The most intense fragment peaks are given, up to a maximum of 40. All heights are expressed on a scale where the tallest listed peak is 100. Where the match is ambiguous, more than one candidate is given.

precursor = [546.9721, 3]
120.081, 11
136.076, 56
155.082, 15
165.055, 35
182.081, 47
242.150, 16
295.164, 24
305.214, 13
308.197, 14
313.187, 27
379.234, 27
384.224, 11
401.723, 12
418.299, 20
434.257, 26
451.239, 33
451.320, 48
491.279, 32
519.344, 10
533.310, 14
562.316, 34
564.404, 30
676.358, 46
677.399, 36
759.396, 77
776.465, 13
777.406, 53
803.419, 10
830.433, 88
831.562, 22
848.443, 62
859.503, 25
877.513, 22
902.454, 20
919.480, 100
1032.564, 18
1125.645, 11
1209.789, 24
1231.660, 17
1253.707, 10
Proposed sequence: (tmtpro)-ADANTAALQAILY (confident, 99%)
Modifications: a TMTpro tag on the N-terminus
Elemental formula: C67[13C]7H120N16[15N]2O23
Intensity explained: 61%
Backbone bonds with an ion: 10 of 12
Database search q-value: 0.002
Measured neutral mass: 1637.894 Da
Peptide ends: one end was not made by the enzyme
Residues whose order the peaks leave open: A1-D2, Q9-A10
Ions assigned: 182.08 [y(1)], 295.16 [y(2)], 491.28 [b(2)], 562.32 [b(3)], 676.36 [b(4)], 777.41 [b(5)], 848.44 [b(6)], 919.48 [b(7)], 1032.56 [b(8)], 1231.66 [b(10)], 759.40 [b(5)-H2O], 830.43 [b(6)-H2O], 902.45 [b(7)-NH3], 242.15 [internal LQ], 313.19 [internal ALQ], 384.22 [internal AALQ], 136.08 [imm. Y], 305.21 [whole tag]

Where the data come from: The origin of the sample is Rattus norvegicus. Experimental condition: material: hippocampus; time: young adult (8 weeks old at start); tmt mix: ethanol gavage and water gavage rats; fraction: 1. enzyme=trypsin. Run on Q Exactive HF.